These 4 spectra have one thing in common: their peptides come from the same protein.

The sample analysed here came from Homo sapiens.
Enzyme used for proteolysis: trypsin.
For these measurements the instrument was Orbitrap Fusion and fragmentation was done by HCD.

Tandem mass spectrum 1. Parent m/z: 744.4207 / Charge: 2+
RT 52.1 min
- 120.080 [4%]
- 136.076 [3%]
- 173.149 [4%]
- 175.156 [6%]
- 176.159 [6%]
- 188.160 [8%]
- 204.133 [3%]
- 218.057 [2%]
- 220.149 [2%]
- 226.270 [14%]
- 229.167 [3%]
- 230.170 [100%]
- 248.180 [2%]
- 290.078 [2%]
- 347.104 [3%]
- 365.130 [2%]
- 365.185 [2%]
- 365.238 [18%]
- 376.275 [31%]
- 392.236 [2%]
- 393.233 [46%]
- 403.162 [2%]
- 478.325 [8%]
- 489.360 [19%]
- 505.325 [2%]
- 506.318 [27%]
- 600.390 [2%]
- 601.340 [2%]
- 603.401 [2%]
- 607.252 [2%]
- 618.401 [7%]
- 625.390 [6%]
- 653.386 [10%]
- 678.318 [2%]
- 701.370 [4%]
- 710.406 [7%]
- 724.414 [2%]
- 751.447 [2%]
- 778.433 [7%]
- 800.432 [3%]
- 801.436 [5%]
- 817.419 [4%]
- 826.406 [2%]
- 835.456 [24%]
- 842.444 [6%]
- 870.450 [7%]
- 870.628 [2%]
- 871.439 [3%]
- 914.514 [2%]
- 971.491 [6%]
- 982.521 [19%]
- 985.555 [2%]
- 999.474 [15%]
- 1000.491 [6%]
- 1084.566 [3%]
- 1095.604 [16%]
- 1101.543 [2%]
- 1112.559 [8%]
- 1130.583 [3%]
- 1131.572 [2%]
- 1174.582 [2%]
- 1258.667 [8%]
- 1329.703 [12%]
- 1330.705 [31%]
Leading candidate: [TMT6plex]-YLFGC[Carbamidomethyl]ELK[TMT6plex]
P(correct): 99%
Fragment annotation:
376.275 → y1
489.360 → y2
618.401 → y3
778.433 → y4
835.456 → y5
982.521 → y6
1095.604 → y7
393.233 → b1
506.318 → b2
653.386 → b3
710.406 → b4
999.474 → b6
1112.559 → b7
600.390 → y3-H2O
365.238 → a1
478.325 → a2
625.390 → a3
971.491 → a6
1084.566 → a7
290.078 → int. C[Carbamidomethyl]E
347.104 → int. GC[Carbamidomethyl]E
365.130 → int. FGC[Carbamidomethyl]
403.162 → int. C[Carbamidomethyl]EL
120.080 → imm(F)
136.076 → imm(Y)
230.170 → whole tag

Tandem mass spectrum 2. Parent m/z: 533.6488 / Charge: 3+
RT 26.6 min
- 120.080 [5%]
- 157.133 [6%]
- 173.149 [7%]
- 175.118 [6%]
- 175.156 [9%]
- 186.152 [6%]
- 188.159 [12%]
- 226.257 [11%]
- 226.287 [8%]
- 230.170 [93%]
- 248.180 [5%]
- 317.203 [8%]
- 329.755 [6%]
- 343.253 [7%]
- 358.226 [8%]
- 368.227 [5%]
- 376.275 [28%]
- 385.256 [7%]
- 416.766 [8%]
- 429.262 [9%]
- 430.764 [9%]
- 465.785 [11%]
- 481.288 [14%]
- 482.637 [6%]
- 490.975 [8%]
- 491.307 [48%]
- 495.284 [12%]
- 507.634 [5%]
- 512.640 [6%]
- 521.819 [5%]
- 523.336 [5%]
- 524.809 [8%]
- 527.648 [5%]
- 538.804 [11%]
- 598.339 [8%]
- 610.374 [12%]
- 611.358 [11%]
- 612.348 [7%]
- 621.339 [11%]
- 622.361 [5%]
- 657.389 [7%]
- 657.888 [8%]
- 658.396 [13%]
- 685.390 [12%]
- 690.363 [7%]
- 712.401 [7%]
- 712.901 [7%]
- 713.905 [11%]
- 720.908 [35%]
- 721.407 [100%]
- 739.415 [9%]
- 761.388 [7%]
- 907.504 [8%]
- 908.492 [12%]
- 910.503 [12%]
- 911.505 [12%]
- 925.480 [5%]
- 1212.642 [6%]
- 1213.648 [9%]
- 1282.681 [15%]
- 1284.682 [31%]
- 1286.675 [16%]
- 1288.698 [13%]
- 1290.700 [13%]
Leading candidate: [TMT6plex]-SK[TMT6plex]GQ[Deamidated]ESFK[TMT6plex]
P(correct): 98%
Fragment annotation:
376.275 → y1
523.336 → y2
610.374 → y3
739.415 → y4
925.480 → y6
317.203 → b1
430.764 → b4^2+
495.284 → b5^2+
538.804 → b6^2+
721.407 → y4-H2O
527.648 → parent-H2O^3+
120.080 → imm(F)
230.170 → whole tag

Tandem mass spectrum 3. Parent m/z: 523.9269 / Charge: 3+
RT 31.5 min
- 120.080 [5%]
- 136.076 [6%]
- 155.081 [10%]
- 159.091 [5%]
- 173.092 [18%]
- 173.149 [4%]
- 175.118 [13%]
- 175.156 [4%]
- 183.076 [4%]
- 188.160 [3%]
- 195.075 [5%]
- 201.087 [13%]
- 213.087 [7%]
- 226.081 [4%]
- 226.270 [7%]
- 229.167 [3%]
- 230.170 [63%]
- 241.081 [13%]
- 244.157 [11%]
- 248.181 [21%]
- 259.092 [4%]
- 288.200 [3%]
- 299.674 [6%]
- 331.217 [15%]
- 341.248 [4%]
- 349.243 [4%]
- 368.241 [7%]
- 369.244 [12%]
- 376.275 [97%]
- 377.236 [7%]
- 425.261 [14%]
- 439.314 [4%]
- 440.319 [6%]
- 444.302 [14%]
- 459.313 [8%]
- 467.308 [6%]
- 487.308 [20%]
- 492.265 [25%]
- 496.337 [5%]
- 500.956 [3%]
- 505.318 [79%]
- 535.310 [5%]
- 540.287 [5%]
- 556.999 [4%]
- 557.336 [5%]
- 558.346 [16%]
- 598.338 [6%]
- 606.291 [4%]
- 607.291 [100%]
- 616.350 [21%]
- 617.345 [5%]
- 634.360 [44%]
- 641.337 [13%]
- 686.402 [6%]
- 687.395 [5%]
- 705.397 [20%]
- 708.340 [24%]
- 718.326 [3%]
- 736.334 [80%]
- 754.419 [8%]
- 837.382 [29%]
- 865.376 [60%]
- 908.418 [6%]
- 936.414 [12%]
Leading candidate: [TMT6plex]-FDDEEAEEK[TMT6plex]
P(correct): 99%
Fragment annotation:
376.275 → y1
505.318 → y2
634.360 → y3
705.397 → y4
377.236 → b1
492.265 → b2
607.291 → b3
736.334 → b4
865.376 → b5
936.414 → b6
487.308 → y2-H2O
244.157 → y2-H2O^2+
616.350 → y3-H2O
718.326 → b4-H2O
349.243 → a1
708.340 → a4
837.382 → a5
908.418 → a6
173.092 → int. EA-CO
183.076 → int. EA-H2O
201.087 → int. EA
241.081 → int. EE-H2O
259.092 → int. EE
120.080 → imm(F)
230.170 → whole tag

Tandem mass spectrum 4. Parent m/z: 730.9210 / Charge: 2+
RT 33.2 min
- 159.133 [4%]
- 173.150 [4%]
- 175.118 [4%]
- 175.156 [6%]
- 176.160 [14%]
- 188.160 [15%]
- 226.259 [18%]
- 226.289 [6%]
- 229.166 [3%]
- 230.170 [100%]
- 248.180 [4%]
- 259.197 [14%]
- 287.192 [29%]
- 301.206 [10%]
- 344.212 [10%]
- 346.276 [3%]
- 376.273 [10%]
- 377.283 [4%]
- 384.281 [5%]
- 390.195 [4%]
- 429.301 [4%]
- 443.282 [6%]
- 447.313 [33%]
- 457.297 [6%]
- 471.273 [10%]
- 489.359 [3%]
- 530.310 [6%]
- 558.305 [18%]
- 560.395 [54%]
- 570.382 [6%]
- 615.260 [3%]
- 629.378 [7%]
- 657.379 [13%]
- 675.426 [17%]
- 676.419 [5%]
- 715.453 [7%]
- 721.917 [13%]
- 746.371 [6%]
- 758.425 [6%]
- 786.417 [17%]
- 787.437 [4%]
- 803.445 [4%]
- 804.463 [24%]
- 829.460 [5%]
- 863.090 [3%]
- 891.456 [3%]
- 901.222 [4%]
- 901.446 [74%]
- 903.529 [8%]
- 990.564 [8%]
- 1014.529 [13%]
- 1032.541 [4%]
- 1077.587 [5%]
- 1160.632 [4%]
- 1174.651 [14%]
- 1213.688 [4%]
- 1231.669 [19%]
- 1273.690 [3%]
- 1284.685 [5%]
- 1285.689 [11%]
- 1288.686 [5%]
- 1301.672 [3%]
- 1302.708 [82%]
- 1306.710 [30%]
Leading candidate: [TMT6plex]-GPSSVEDIK[TMT6plex]A
P(correct): 99%
Fragment annotation:
447.313 → y2
560.395 → y3
675.426 → y4
804.463 → y5
903.529 → y6
990.564 → y7
1077.587 → y8
1174.651 → y9
287.192 → b1
471.273 → b3
558.305 → b4
657.379 → b5
786.417 → b6
901.446 → b7
1014.529 → b8
429.301 → y2-H2O
787.437 → y5-NH3
259.197 → a1
443.282 → a3
530.310 → a4
629.378 → a5
758.425 → a6
721.917 → parent-H2O^2+
615.260 → int. PSSVED
230.170 → whole tag

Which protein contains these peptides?
Nucleophosmin (NPM1, P06748).

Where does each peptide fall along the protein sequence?
YLFGCELK (17-24), FDDEEAEEK (181-189), SKGQESFK (222-229), GPSSVEDIKA (240-249).

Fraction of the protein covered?
12% of the protein: 35 of 294 residues.